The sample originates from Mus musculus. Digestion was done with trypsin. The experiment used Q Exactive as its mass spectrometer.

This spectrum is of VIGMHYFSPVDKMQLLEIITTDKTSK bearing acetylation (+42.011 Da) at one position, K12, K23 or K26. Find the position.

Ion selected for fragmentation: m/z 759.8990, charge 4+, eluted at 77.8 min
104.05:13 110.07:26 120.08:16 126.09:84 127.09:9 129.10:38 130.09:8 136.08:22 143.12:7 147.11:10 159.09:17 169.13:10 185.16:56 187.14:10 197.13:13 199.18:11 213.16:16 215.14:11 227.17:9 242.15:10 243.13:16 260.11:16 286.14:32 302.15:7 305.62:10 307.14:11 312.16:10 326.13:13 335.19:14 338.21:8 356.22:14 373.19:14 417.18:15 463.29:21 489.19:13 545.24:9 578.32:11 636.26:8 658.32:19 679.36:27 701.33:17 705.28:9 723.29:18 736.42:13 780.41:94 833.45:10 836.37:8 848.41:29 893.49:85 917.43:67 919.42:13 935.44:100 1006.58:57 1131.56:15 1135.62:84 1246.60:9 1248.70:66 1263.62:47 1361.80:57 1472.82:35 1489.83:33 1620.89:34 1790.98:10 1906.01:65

K12 is the site: VIGMHYFSPVDK[Acetyl]MQLLEIITTDKTSK. The site that agrees with y7 at 780.41, y8 at 893.49 and y10 at 1135.62 is K12 and not K23. With the modification on K12 there is a fit to y7 at 780.41, y8 at 893.49 and y10 at 1135.62; with it on K26 there is not.

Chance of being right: 99%
Fragment assignments: 147.11 -> y1, 335.19 -> y3, 463.29 -> y4, 578.32 -> y5, 679.36 -> y6, 780.41 -> y7, 893.49 -> y8, 1006.58 -> y9, 1135.62 -> y10, 1248.70 -> y11, 1361.80 -> y12, 1489.83 -> y13, 1620.89 -> y14, 1790.98 -> y15, 1906.01 -> y16, 213.16 -> b2, 848.41 -> b7, 935.44 -> b8, 1131.56 -> b10, 129.10 -> y1-H2O, 130.09 -> y1-NH3, 1472.82 -> y13-NH3, 736.42 -> y13-H2O^2, 917.43 -> b8-H2O, 185.16 -> a2, 169.13 -> internal PV-CO, 187.14 -> internal IT-CO, 197.13 -> internal PV, 199.18 -> internal LL-CO, 215.14 -> internal IT, 227.17 -> internal LL, 242.15 -> internal QL, 243.13 -> internal LE, 260.11 -> internal MQ, 286.14 -> internal DK[Acetyl], 302.15 -> internal K[Acetyl]M, 312.16 -> internal PVD, 326.13 -> internal GMH, 338.21 -> internal LLE-H2O, 356.22 -> internal LLE, 373.19 -> internal MQL, 417.18 -> internal DK[Acetyl]M, 489.19 -> internal GMHY, 545.24 -> internal DK[Acetyl]MQ, 104.05 -> imm. M, 110.07 -> imm. H, 120.08 -> imm. F, 126.09 -> imm. K(ac)-NH3, 136.08 -> imm. Y, 143.12 -> imm. K(ac)